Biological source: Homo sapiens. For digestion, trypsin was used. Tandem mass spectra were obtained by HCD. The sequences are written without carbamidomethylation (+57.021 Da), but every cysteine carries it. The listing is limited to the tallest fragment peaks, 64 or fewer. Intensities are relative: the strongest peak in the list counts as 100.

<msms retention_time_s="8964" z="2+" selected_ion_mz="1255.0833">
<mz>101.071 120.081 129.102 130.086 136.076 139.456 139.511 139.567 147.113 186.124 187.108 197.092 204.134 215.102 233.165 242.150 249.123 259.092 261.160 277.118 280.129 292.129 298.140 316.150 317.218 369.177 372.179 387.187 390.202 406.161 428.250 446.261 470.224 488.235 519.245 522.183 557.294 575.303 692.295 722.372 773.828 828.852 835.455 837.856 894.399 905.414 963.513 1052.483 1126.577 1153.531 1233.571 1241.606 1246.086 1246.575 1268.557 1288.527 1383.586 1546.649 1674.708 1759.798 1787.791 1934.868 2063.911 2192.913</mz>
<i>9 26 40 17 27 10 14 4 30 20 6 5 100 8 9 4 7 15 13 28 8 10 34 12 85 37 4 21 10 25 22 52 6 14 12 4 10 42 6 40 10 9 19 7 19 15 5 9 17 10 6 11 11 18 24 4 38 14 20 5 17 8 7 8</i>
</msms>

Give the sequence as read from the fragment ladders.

At charge 2+, a precursor m/z of 1255.0833 gives a neutral mass of 2508.152 Da.

Here is the y series, read from the C-terminus and starting from water plus a proton (19.018):
y1 147.113: +128.095 = K
y2 204.134: +57.021 = G
y3 317.218: +113.084 = L/I
y4 446.261: +129.043 = E
y5 575.303: +129.042 = E
y6 722.372: +147.069 = F
y7 835.455: +113.083 = L/I
y8 963.513: +128.058 = Q
y9 1126.577: +163.064 = Y
y10 1241.606: +115.029 = D
From the last y ion to the intact peptide (MH+): 1267.55 = an unresolved gap

b ions, from the N-terminus, starting at a proton (1.007):
b2 215.102: +214.095 = a gap that fits D + V (order open)
b3 316.150: +101.048 = T
b4 387.187: +71.037 = A
b5 488.235: +101.048 = T
b 905.414: +417.179 = an unresolved gap
b 1052.483: +147.069 = F
b 1153.531: +101.048 = T
b 1268.557: +115.026 = D
b 1383.586: +115.029 = D
b 1546.649: +163.063 = Y
b 1674.708: +128.059 = Q
b 1787.791: +113.083 = L/I
b 1934.868: +147.077 = F
b 2063.911: +129.043 = E

These singly charged ions give only part of the sequence: (214.095 Da)TAT(417.179 Da)FTDDYQLFEELGK. L is written for L/I.

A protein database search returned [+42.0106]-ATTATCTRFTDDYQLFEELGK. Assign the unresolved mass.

214.095: [+42.0106]-AT, 214.095 by calculation
417.179: C[+57.0215]TR, 417.179 by calculation
Whole peptide: calculated 2508.148 Da, measured 2508.152.

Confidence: very high
Fragment matches: 147.113 -> y1; 204.134 -> y2; 317.218 -> y3; 446.261 -> y4; 575.303 -> y5; 722.372 -> y6; 835.455 -> y7; 963.513 -> y8; 1126.577 -> y9; 1241.606 -> y10; 215.102 -> b2; 316.150 -> b3; 387.187 -> b4; 488.235 -> b5; 905.414 -> b8; 1052.483 -> b9; 1153.531 -> b10; 1268.557 -> b11; 1383.586 -> b12; 692.295 -> b12++; 1546.649 -> b13; 773.828 -> b13++; 1674.708 -> b14; 837.856 -> b14++; 1787.791 -> b15; 894.399 -> b15++; 1934.868 -> b16; 2063.911 -> b17; 129.102 -> y1-H2O; 130.086 -> y1-NH3; 186.124 -> y2-H2O; 428.250 -> y4-H2O; 557.294 -> y5-H2O; 197.092 -> b2-H2O; 298.140 -> b3-H2O; 369.177 -> b4-H2O; 470.224 -> b5-H2O; 828.852 -> b14-H2O++; 187.108 -> a2; 1759.798 -> a15; 1246.086 -> parent-H2O++; 1246.575 -> parent-NH3++; 233.165 -> internal LF-CO; 242.150 -> internal QL; 249.123 -> internal FT; 259.092 -> internal EE; 261.160 -> internal LF; 277.118 -> internal FE; 292.129 -> internal YQ; 372.179 -> internal EEL; 390.202 -> internal LFE; 406.161 -> internal FEE; 519.245 -> internal LFEE; 522.183 -> internal DDYQ; 101.071 -> Q immonium; 120.081 -> F immonium; 136.076 -> Y immonium